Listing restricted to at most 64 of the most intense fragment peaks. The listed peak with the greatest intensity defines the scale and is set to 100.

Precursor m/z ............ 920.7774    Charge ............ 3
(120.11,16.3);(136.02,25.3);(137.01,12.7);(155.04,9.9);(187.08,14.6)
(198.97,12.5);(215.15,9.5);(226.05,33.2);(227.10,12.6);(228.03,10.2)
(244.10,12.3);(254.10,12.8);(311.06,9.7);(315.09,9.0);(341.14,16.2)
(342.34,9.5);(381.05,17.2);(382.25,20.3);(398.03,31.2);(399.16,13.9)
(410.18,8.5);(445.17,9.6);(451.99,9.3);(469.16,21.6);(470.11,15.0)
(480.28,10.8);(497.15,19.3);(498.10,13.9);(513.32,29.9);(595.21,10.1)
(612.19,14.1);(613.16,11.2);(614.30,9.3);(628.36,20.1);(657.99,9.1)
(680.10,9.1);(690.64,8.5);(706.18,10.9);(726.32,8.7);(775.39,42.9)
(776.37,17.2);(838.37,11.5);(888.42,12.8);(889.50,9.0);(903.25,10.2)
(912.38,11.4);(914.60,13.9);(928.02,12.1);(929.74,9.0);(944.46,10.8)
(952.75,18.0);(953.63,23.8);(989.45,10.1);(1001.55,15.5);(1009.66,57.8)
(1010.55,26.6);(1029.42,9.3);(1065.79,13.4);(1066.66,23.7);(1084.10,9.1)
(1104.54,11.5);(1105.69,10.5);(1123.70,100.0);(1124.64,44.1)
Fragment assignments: 120.11 = immonium F | 136.02 = immonium Y | 155.04 = y1+ | 226.05 = b2-H2O+ | 244.10 = b2+ | 254.10 = y2+ | 341.14 = b3-H2O+ | 382.25 = y3+ | 398.03 = b4-H2O+ | 497.15 = b5-H2O+ | 513.32 = y4+ | 612.19 = b6-H2O+ | 628.36 = y5+ | 726.32 = b7-NH3+ | 775.39 = y6+ | 776.37 = y6+ iso1 | 838.37 = b8-H2O+ | 888.42 = y7+ | 889.50 = y7+ iso1 | 989.45 = y8+ | 1009.66 = y16++ | 1104.54 = y9+ | 1123.70 = y18++
Sequence: ENDGVDIINR(+10.01)EYLDDTLFDMQVK(+8.01) (99%)
Molecular formula: C106[13C]12H184N24[15N]6O43S
Share of listed intensity explained: 50%
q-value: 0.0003
Species: Saccharomyces cerevisiae
Neutral mass: 2759.310 Da

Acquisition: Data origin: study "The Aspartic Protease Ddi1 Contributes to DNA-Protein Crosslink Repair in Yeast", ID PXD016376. The specimen is from Saccharomyces cerevisiae. The sample: material: chromatin fraction. Enzyme used for proteolysis: trypsin. Acquisition: HCD on Orbitrap Fusion. The fragment scans are low resolution (about ±0.5 m/z).